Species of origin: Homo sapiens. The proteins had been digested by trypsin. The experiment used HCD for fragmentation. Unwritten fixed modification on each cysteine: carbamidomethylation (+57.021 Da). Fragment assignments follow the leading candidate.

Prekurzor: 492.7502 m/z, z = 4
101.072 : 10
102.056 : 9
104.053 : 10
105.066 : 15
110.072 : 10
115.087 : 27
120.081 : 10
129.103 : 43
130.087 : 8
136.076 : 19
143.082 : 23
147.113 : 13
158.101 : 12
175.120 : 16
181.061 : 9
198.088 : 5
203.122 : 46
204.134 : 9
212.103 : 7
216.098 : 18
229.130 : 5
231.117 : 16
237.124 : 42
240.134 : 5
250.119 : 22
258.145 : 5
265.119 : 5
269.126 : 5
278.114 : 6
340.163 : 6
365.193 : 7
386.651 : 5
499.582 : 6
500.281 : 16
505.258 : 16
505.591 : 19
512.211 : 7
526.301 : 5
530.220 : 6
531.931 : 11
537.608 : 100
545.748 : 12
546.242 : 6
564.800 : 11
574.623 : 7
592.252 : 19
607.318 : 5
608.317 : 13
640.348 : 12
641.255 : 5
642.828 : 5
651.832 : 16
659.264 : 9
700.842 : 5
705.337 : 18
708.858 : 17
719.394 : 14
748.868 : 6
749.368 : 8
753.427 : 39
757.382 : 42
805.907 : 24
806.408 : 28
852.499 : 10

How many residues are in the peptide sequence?
Its length is 18 residues.

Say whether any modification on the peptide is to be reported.
None to report.

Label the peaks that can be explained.
175.120: y1+ +R; 500.281: y8++; 564.800: y9++ +E; 608.317: y10++ +S; 651.832: y11++ +S; 708.858: y12++ +N; 757.382: y13++ +P; 505.258: y13+++; 805.907: y14++ +P; 537.608: y14+++; 143.082: b2+ +AA; 642.828: y11-H2O++; 748.868: y13-NH3++; 212.103: b3-H2O+; 340.163: b4-H2O+; 115.087: a2+; 101.072: immonium Q; 102.056: immonium E; 505.591: y13+++ 13C; 749.368: y13-NH3++ 13C; 806.408: y14++ 13C

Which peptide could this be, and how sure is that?
AASQPPNSSEAGRKPWER - 0.99

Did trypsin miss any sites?
Yes, 1; the enzyme did not cut after R13.

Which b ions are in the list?
b2.

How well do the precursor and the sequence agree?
+5.5 ppm, based on a calculated m/z of 492.7475.